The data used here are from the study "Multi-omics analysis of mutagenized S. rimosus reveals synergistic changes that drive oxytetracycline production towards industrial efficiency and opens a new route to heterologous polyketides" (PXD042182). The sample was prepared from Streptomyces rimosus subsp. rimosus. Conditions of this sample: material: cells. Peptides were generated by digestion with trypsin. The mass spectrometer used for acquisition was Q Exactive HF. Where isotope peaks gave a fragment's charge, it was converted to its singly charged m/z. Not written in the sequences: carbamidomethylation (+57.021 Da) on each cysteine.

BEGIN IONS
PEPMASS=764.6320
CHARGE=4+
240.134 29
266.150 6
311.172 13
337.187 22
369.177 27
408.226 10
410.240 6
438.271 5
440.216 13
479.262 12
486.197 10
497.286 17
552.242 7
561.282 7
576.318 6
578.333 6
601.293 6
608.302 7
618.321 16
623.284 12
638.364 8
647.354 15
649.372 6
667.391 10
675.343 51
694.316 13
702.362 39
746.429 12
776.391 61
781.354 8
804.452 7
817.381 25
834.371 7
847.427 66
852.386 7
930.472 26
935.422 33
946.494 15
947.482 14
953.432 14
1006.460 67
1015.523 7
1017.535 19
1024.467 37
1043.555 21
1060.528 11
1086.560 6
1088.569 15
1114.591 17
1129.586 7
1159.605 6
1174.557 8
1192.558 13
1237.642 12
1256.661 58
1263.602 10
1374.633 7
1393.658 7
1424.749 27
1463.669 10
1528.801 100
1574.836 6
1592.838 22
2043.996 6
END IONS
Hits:
- EDVHAAASATAPAAEAPAPAPAAAVATGGSEAVR	99%
PTMs: none; Molecular formula: C129H207N39O47; Monoisotopic mass: 3054.5007 Da; Matched intensity: 65%; Bond coverage: 20 of 33; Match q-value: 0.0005; Species: Streptomyces rimosus
Fragment annotation: internal APA = 240.134, internal PAP = 266.150, internal APAA = 311.172, internal APAP = 337.187, internal PAAE = 369.177, internal PAPAA = 408.226, internal PAAAV = 410.240, internal PAAEA = 440.216, internal PAPAAA = 479.262, b5 = 552.242, y6-NH3 = 601.293, y6 = 618.321, b6 = 623.284, y7 = 675.343, b7 = 694.316, y8 = 776.391, b8 = 781.354, b9-H2O = 834.371, y9 = 847.427, b9 = 852.386, b10-H2O = 935.422, y10 = 946.494, b10 = 953.432, b11-H2O = 1006.460, y11 = 1017.535, b11 = 1024.467, y12 = 1088.569, y26-NH3²⁺ = 1129.586, y13 = 1159.605, b13-H2O = 1174.557, b13 = 1192.558, y14 = 1256.661, b14 = 1263.602, b15-H2O = 1374.633, y16 = 1424.749, b16 = 1463.669, y18-H2O = 1574.836, y18 = 1592.838